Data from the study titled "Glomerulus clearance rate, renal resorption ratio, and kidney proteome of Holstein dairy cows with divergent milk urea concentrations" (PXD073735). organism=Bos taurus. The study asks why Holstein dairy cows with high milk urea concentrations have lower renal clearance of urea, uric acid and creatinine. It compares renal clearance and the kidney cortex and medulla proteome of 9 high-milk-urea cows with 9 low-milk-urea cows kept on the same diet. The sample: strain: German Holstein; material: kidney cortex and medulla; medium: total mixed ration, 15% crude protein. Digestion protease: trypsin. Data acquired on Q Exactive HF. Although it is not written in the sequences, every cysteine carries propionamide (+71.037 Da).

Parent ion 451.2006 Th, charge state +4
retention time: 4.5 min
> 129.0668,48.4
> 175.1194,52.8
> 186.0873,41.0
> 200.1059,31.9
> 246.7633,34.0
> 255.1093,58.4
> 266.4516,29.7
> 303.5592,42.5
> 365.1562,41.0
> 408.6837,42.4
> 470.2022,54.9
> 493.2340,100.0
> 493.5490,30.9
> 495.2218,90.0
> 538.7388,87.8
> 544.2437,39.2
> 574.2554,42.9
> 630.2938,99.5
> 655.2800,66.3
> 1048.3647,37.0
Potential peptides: {"HGSTSGQASSSGQHGSSSR": "good"}
Mods: none; Elemental formula: C67H108N28O31; Mass error: -0.1 ppm; From protein: Hornerin (HRNR, Q86YZ3); Organism: Homo sapiens; Neutral mass: 1800.773 Da; Order not fixed by the main ion series: H1-S5, G6-Q7, S10-Q13, G15-S18
Annotation: {"y5": 493.2340, "y6": 630.2938, "y10++": 495.2218, "y11++": 538.7388, "b7": 655.2800, "b6-H2O++": 255.1093, "b5": 470.2022, "y1": 175.1194, "y12++": 574.2554, "internal GQ": 186.0873, "b4-H2O": 365.1562}